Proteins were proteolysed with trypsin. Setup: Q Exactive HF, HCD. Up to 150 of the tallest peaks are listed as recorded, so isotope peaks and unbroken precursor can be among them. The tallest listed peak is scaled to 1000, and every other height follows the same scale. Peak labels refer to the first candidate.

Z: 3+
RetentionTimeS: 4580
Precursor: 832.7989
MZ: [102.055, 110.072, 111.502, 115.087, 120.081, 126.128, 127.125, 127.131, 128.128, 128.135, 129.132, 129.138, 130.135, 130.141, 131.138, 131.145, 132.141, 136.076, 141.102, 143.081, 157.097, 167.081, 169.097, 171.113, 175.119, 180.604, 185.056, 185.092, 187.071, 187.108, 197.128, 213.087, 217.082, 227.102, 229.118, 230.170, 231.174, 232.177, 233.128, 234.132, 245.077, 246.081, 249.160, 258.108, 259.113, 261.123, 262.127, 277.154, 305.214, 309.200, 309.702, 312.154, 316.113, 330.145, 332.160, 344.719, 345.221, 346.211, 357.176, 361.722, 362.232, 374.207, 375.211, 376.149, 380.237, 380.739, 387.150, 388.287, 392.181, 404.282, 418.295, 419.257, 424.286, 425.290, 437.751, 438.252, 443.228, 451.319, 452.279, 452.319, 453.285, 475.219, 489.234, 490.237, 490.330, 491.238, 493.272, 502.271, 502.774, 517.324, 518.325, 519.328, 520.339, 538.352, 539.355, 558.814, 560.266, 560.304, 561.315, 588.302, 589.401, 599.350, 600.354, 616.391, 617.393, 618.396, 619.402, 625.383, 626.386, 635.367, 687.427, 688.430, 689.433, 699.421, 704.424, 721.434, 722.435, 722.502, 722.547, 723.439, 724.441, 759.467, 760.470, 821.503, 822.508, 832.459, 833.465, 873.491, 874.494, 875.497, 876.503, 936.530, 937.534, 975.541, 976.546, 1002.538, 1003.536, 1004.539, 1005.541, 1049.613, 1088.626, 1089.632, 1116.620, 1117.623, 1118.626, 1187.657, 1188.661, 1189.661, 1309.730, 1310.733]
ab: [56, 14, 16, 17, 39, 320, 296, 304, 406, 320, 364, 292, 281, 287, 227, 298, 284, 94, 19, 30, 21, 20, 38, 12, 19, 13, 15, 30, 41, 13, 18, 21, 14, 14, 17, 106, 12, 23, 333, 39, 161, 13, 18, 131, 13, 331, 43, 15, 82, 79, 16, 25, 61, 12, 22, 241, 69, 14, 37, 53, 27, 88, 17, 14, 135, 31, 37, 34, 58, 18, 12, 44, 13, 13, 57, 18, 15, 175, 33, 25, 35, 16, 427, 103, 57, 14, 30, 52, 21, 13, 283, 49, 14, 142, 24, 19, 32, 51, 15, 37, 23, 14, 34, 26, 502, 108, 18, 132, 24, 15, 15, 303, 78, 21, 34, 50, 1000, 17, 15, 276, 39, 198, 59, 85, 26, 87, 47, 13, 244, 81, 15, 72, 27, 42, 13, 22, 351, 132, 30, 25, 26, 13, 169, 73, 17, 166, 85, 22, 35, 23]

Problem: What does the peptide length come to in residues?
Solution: 19 residues in total.

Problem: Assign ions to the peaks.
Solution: 451.319 y1; 538.352 y2; 625.383 y3; 722.435 y4; 361.722 y4^2; 821.503 y5; 936.530 y6; 1049.613 y7; 1309.730 y9; 362.232 b1; 419.257 b2; 518.325 b3; 617.393 b4; 688.430 b5; 759.467 b6; 874.494 b7; 1003.536 b8; 1116.620 b9; 1187.657 b10; 520.339 y2-18; 704.424 y4-18; 490.330 a3; 589.401 a4; 975.541 a8; 1088.626 a9; 115.087 internal AA-28; 141.102 internal AP-28; 143.081 internal AA; 157.097 internal GV; 167.081 internal PS-18; 169.097 internal AP; 171.113 internal VA; 185.092 internal PS; 187.071 internal AD; 197.128 internal VP; 217.082 internal DE-28; 229.118 internal LD; 233.128 internal PY-28; 245.077 internal DE; 249.160 internal YL-28; 258.108 internal AAD; 261.123 internal PY; 277.154 internal YL; 312.154 internal DVP; 316.113 internal ADE; 332.160 internal APY; 357.176 internal VAAD; 374.207 internal PYL; 387.150 internal AADE; 392.181 internal YLD; 489.234 internal PYLD; 588.302 internal PYLDV; 102.055 imm E; 136.076 imm Y; 305.214 cleaved tag; 126.128 tag reporter; 127.125 tag reporter; 127.131 tag reporter; 128.128 tag reporter; 128.135 tag reporter; 129.132 tag reporter; 129.138 tag reporter; 130.135 tag reporter; 130.141 tag reporter; 131.138 tag reporter; 131.145 tag reporter; 132.141 tag reporter; 234.132 internal PY-28 M+1; 246.081 internal DE M+1; 259.113 internal AAD M+1; 262.127 internal PY M+1; 375.211 internal PYL M+1; 452.319 y1 M+1; 490.237 internal PYLD M+1; 491.238 internal PYLD M+2; 519.328 b3 M+1; 539.355 y2 M+1; 618.396 b4 M+1; 619.402 b4 M+2; 626.386 y3 M+1; 689.433 b5 M+1; 723.439 y4 M+1; 724.441 y4 M+2; 760.470 b6 M+1; 822.508 y5 M+1; 875.497 b7 M+1; 876.503 b7 M+2; 937.534 y6 M+1; 976.546 a8 M+1; 1004.539 b8 M+1; 1005.541 b8 M+2; 1089.632 a9 M+1; 1117.623 b9 M+1; 1118.626 b9 M+2; 1188.661 b10 M+1; 1189.661 b10 M+2; 1310.733 y9 M+1

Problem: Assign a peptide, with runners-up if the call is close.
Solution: [TMTpro]-GGVVAADELAPYLDVPSSK[TMTpro]
Probability correct: 99%
Not ruled out: n/a